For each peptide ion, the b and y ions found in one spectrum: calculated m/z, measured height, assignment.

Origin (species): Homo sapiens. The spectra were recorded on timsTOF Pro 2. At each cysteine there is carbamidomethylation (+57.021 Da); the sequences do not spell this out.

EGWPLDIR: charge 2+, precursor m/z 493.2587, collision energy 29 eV
BEGIN PEAKS
[288.2030, 74] = y2
[373.1506, 24] = b3
[403.2299, 31] = y3
[516.3140, 42] = y4
[613.3668, 100] = y5
END PEAKS

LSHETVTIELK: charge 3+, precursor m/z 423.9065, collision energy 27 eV
BEGIN PEAKS
[260.1969, 61] = y2
[338.1823, 32] = b3
[389.2395, 28] = y3
[467.2249, 72] = b4
[502.3235, 100] = y4
[568.2725, 51] = b5
[578.8140, 25] = y10^2+
[603.3712, 70] = y5
[667.3409, 11] = b6
[702.4396, 26] = y6
END PEAKS

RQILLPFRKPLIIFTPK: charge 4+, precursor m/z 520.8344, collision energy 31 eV
BEGIN PEAKS
[345.2133, 64] = y3
[398.2510, 86] = b3
[511.3351, 100] = b4
[512.8243, 56] = b8^2+
[624.4191, 38] = b5
END PEAKS

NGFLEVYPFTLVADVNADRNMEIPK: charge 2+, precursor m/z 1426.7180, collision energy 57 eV
BEGIN PEAKS
[357.2496, 34] = y3
[432.2242, 88] = b4
[561.2667, 54] = b5
[887.4767, 55] = y7
[1002.5037, 100] = y8
END PEAKS